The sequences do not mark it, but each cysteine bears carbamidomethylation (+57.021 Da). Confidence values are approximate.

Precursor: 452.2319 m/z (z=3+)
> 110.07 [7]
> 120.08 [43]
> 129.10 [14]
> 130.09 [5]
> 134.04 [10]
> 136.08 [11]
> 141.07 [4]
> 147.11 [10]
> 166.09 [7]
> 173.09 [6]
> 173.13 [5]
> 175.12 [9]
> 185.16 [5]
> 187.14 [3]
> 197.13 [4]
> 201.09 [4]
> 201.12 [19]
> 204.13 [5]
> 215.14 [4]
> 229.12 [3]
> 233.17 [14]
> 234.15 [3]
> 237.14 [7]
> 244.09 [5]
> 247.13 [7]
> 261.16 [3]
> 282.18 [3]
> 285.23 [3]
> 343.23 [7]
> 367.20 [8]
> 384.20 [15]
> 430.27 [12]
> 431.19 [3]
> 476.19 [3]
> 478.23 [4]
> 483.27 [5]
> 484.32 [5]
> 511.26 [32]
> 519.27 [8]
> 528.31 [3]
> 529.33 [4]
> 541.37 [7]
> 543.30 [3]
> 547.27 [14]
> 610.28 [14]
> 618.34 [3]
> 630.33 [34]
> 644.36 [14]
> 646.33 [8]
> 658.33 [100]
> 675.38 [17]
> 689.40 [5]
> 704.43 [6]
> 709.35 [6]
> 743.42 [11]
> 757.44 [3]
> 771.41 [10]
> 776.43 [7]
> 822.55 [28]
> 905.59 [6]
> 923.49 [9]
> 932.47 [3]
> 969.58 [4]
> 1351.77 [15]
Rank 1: VHFYVVDQYGK
Conf.: 99%
Modifications: none
Elemental formula: C65H91N15O17
Neutral mass: 1353.674 Da
Order not shown by the fragments: V1-H2, D7-Q8
Marked peaks:
mz,ion
147.11,y1
204.13,y2
367.20,y3
610.28,y5
709.35,y6
237.14,b2
384.20,b3
547.27,b4
646.33,b5
129.10,y1-H2O
130.09,y1-NH3
478.23,y4-NH3
519.27,a4
618.34,a5
110.07,imm. H
120.08,imm. F
136.08,imm. Y

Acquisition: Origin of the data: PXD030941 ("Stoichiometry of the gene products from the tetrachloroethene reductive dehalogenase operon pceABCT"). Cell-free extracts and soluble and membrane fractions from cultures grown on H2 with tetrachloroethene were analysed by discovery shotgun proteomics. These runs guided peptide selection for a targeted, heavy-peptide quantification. The sample was digested using trypsin. Acquisition instrument: Orbitrap Exploris 480.